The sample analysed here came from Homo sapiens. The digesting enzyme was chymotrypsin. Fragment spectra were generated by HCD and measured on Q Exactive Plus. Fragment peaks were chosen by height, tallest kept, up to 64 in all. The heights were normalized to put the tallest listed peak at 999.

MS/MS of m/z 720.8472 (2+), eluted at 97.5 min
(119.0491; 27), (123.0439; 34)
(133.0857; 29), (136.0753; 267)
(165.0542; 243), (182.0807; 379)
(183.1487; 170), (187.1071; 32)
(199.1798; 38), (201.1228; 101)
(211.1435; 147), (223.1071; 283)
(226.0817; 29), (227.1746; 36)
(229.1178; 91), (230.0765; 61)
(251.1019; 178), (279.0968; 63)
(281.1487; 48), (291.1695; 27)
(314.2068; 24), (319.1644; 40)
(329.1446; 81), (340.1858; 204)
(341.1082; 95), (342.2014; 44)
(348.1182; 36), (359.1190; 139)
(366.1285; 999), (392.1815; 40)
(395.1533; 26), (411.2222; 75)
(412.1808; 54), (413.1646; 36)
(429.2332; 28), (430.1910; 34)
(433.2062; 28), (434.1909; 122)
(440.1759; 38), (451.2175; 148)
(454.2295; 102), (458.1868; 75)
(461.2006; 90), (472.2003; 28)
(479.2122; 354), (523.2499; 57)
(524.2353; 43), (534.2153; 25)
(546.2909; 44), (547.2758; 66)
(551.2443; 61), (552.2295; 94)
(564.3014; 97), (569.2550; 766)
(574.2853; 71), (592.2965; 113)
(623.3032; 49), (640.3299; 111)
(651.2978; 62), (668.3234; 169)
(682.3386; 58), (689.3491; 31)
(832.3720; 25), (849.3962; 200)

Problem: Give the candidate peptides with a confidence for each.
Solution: SYDLLPIENDVY [very strong]

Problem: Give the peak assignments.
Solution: 136.0753 immonium Y, 182.0807 y1, 183.1487 int LP-CO, 199.1798 int LL-CO, 201.1228 int DL-CO, 211.1435 int LP, 223.1071 a2, 227.1746 int LL, 229.1178 int DL, 230.0765 int ND, 251.1019 b2, 279.0968 int YD, 281.1487 y2, 329.1446 int NDV, 340.1858 int PIE, 341.1082 int END-H2O, 342.2014 int DLL, 348.1182 b3-H2O, 359.1190 int END, 366.1285 b3, 392.1815 int YDL, 451.2175 a4, 454.2295 int PIEN, 458.1868 int ENDV, 461.2006 b4-H2O, 472.2003 int IEND, 479.2122 b4, 564.3014 a5, 569.2550 int PIEND, 574.2853 b5-H2O, 592.2965 b5, 668.3234 int PIENDV, 689.3491 b6, 832.3720 y7-NH3, 849.3962 y7

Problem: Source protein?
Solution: Syntaxin-binding protein 1 (STXBP1, P61764), residues 253 to 264.

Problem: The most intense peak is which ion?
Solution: m/z 366.1285 is due to b3, that is, the first 3 residues (SYD), charge 1+.

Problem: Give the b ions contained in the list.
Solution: b2, b3, b4, b5 and b6.

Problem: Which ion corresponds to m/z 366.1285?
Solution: That's b3 at m/z 366.1285, in other words the first 3 residues (SYD), charge 1+.